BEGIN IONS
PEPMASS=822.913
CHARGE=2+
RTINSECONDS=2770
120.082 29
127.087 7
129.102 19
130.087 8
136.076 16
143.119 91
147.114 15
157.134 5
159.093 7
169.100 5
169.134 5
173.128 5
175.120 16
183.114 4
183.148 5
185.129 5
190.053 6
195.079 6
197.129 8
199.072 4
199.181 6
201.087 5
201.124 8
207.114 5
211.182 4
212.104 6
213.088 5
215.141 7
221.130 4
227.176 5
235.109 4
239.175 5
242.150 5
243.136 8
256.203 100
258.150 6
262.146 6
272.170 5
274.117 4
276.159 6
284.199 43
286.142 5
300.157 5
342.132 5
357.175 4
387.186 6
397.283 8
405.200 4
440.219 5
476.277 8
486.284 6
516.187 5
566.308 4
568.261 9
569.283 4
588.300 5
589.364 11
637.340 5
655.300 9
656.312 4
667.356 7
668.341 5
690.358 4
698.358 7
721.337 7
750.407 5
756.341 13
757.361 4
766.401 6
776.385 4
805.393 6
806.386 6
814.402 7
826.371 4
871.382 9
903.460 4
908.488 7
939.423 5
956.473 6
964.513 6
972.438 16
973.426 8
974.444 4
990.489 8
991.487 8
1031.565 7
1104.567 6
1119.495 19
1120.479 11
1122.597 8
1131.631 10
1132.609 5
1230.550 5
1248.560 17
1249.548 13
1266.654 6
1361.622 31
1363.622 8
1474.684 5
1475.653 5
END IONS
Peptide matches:
* [+57.0215]-LLLEFTDTSYEEK - 80%
* another sequence or form - 20%
Neutral mass: 1643.811 Da
Assigned peaks:
imm(F) 120.082
y1-H2O 129.102
y1-NH3 130.087
imm(Y) 136.076
a1 143.119
y1 147.114
LL-CO internal 199.181
LE-CO internal 215.141
LL internal 227.176
LE internal 243.136
a2 256.203
y2-H2O 258.150
y2 276.159
b2 284.199
y3-H2O 387.186
b3 397.283
y3 405.200
y4 568.261
y5 655.300
y6 756.341
precursor-NH3^2 814.402
y7 871.382
y8 972.438
y9 1119.495
y11 1361.622
y12 1474.684

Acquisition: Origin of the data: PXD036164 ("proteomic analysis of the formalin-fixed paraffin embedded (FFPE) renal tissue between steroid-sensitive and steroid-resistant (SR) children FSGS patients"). The material is from Homo sapiens. Pediatric focal segmental glomerulosclerosis patients were compared by steroid response to find proteins and pathways linked to steroid resistance. Formalin-fixed paraffin-embedded renal biopsies from steroid-sensitive and steroid-resistant patients were profiled by label-free LC-MS/MS proteomics. Digested with trypsin. Tandem mass spectra were obtained on Q Exactive HF by means of HCD fragmentation.